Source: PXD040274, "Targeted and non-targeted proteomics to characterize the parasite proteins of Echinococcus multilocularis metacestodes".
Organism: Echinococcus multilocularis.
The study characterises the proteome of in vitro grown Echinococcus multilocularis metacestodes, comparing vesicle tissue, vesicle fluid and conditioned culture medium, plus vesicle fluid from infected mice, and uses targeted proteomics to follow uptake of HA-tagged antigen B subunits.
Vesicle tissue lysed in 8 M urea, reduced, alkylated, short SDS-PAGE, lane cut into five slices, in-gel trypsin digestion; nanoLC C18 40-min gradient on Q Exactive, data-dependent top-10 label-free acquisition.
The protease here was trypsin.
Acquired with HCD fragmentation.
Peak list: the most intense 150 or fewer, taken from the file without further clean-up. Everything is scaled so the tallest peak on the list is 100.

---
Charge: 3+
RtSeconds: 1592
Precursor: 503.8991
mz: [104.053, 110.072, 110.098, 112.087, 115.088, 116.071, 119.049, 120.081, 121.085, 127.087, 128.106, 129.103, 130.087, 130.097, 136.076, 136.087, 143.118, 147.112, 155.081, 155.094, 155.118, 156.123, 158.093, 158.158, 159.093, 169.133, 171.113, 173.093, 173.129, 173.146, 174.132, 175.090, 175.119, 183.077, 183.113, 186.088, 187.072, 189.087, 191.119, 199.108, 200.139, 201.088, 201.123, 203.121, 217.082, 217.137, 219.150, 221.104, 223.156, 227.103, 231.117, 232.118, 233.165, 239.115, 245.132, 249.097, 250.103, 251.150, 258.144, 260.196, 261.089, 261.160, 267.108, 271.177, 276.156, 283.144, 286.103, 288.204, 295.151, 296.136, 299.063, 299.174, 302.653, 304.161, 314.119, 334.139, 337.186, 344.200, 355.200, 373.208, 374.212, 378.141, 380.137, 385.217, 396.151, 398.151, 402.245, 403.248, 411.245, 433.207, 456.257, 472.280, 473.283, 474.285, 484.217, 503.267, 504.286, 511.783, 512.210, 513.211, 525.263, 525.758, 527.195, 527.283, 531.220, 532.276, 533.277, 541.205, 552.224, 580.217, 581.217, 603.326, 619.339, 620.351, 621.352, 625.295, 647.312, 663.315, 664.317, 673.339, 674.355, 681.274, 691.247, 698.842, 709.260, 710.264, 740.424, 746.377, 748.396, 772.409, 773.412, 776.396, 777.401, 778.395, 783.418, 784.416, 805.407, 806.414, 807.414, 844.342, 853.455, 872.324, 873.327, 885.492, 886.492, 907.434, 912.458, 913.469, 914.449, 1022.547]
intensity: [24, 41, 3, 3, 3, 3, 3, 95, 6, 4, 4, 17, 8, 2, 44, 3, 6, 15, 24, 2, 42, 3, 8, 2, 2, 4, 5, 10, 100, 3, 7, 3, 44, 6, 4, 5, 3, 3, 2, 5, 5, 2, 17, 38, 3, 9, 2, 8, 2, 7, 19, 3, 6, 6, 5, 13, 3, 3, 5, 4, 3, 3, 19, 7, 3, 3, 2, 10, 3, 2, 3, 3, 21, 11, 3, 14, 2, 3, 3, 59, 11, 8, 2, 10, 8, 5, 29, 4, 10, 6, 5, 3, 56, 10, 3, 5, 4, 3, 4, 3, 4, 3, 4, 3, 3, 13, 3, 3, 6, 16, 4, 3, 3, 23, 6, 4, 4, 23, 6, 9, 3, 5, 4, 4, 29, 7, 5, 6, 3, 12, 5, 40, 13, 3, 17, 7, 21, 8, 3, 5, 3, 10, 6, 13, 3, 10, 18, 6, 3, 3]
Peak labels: 104.053 imm(M); 110.072 imm(H); 112.087 imm(R-NH3); 120.081 imm(F); 121.085 imm(F) M+1; 136.076 imm(Y); 158.093 y1-NH3+; 173.093 a2+; 175.119 y1+; 183.077 b2-H2O+; 201.088 b2+; 271.177 y2-NH3+; 288.204 y2+; 299.174 int(ANI); 314.119 b3-H2O+; 378.141 int(EHE-H2O); 380.137 int(MEH-H2O); 385.217 y3-NH3+; 396.151 int(EHE); 398.151 int(MEH); 402.245 y3+; 403.248 y3+ M+1; 456.257 y4-NH3+; 473.283 y4+; 474.285 y4+ M+1; 525.263 y8++; 527.195 int(MEHE); 580.217 b5-H2O+; 581.217 b5-H2O+ M+1; 603.326 y5-NH3+; 620.351 y5+; 621.352 y5+ M+1; 709.260 b6-H2O+; 710.264 b6-H2O+ M+1; 783.418 y6+; 784.416 y6+ M+1; 872.324 b7-H2O+; 873.327 b7-H2O+ M+1; 912.458 y7+; 913.469 y7+ M+1
First choice: EAMEHEYFANIR
Assignment confidence: 0.99
Competing matches: nothing close
Modifications: none; Chemical formula: C66H96N18O21S; Error: +2.4 ppm; Explained intensity: 40%; Cleavages seen: 9 of 11; Protein match: non-specific serine/threonine protein kinase (EmuJ_000457900, A0A068XY46); Taxon: Echinococcus multilocularis; Neutral mass: 1508.675 Da
Probable co-eluting peptide: VMLMVEER [z=2] - 231.117 b2+; 304.161 y2+; 344.200 b3+; 433.207 y3+; 532.276 y4+; 663.315 y5+; 776.396 y6+; 907.434 y7+